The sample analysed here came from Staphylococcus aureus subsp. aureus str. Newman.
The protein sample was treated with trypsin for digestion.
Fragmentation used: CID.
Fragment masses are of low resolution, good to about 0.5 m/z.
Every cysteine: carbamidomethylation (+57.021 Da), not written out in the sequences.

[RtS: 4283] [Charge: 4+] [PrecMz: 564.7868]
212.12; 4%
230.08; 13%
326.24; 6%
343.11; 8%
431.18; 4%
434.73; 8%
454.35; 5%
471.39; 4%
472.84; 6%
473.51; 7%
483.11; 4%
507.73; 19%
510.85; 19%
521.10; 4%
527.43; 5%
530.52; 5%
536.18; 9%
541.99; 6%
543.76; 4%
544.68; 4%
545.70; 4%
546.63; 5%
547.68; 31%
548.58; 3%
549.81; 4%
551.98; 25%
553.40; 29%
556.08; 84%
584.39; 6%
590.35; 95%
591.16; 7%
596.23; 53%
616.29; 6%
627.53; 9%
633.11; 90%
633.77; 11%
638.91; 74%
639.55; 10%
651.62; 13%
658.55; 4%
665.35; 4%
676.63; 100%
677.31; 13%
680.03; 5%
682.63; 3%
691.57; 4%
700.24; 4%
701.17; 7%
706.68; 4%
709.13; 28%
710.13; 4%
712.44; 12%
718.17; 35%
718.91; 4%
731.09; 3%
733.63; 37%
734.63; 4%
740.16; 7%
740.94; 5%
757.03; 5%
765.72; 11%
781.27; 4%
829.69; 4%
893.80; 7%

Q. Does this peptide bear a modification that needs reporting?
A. Negative.

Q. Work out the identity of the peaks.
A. 651.62 = y11²⁺; 434.73 = y11³⁺; 709.13 = y12²⁺; 765.72 = y13²⁺; 510.85 = y13³⁺; 553.40 = y14³⁺; 596.23 = y15³⁺; 638.91 = y16³⁺; 676.63 = y17³⁺; 230.08 = b2

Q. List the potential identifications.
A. DNLQQQLDANEQKIEEGKR, probability 98%

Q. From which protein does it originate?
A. Aminoacyltransferase FemA (femA, P0A0A5), residues 284 to 302; it is shared, with other genes numbering 2.

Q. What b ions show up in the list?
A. b2.

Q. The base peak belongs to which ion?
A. What appears at m/z 676.63 is y17³⁺, namely the last 17 residues (LQQQLDANEQKIEEGKR), charge 3+.